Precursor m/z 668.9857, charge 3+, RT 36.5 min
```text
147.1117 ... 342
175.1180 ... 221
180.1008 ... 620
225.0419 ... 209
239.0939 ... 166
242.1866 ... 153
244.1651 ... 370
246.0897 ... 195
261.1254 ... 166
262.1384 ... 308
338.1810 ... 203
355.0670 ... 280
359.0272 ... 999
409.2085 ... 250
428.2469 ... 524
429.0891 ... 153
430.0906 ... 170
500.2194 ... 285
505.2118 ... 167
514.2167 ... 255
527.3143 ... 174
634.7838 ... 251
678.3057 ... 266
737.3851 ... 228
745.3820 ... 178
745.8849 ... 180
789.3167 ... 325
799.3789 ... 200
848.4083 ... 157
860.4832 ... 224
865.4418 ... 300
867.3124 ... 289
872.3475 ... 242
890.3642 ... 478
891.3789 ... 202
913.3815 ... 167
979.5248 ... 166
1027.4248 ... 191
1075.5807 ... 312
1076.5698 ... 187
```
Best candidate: ERNEMETHLQSLQFDK
Reliability: very strong, 99%
Competing matches: nothing close
PTMs: none
Chemical formula: C84H133N25O30S
Monoisotopic mass: 2003.9371 Da
Error: -0.9 ppm
Explained intensity: 35%
Bonds covered: 9 of 15
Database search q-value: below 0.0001
Source protein: Golgin A3 (GOLGA3, A0A8C0PBI3)
Protein positions: 918-933
Protein's organism: Canis lupus
Precursor neutral mass: 2003.935 Da
Order taken from the database: E1-E6, L12-Q13
Peak labels:
m/z 147.1117: y_1
m/z 262.1384: y_2
m/z 409.2085: y_3
m/z 505.2118: b_8-H2O++
m/z 514.2167: b_8++
m/z 634.7838: b_10++
m/z 678.3057: b_11++
m/z 737.3851: y_6
m/z 789.3167: b_6
m/z 848.4083: y_7-NH3
m/z 865.4418: y_7
m/z 872.3475: b_7-H2O
m/z 890.3642: b_7
m/z 1027.4248: b_8

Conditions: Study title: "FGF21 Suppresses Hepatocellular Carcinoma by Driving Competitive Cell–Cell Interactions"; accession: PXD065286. Sample species: Canis lupus familiaris. Sample conditions: strain: MDCK; material: cells; genotype: FLAG-tagged ASK1 stable expression with tetracycline-inducible Scrib shRNA; extract: biotin switch, anti-FLAG immunoprecipitation of ASK1, trypsin digest. The protease used was trypsin. Data acquired on Q Exactive.